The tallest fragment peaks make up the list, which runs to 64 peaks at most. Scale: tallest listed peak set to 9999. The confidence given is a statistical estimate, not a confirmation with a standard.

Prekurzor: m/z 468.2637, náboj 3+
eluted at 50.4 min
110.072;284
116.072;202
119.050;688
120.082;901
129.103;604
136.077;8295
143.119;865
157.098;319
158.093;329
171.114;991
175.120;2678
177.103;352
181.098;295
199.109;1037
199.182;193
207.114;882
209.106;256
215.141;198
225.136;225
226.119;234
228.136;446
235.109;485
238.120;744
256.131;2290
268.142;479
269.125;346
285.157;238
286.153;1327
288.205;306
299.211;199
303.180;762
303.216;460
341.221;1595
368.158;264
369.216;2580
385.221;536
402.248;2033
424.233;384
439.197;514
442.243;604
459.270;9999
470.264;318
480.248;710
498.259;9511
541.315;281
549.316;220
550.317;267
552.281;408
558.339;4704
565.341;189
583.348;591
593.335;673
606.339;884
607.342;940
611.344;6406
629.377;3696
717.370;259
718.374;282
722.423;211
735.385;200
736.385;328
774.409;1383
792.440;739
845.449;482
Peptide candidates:
* [Acetyl]-RGIEIYAVGVQR [0.90]
PTMs: acetylation on the N-terminus; Formula: C62H103N19O18; Precursor error: -2.5 ppm; Cleavages seen: 7 of 11; Protein: Matrilin-4 (MATN4, O95460); Measured neutral mass: 1401.769 Da; Stretches of unproven order: R1-I5
Matched peaks: 129.10 internal-VG-CO, 136.08 Y immonium, 143.12 internal-GI-CO, 157.10 internal-VG, 158.09 y1-NH3, 171.11 internal-GI, 175.12 y1, 207.11 internal-YA-CO, 228.14 internal-VQ, 235.11 internal-YA, 285.16 internal-GVQ, 286.15 y2-NH3, 303.18 y2, 385.22 y3-NH3, 402.25 y3, 442.24 y4-NH3, 459.27 y4, 541.32 y5-NH3, 558.34 y5, 629.38 y6, 792.44 y7, 845.45 b7
Further peaks fit a co-eluting peptide: TEHALLEGFNIR (3+), giving 288.21 y2, 368.16 b3, 439.20 b4, 549.32 y4, 552.28 b5, 606.34 y5, 735.39 y6

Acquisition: Organism(s): Homo sapiens. Precursor fragmentation: HCD.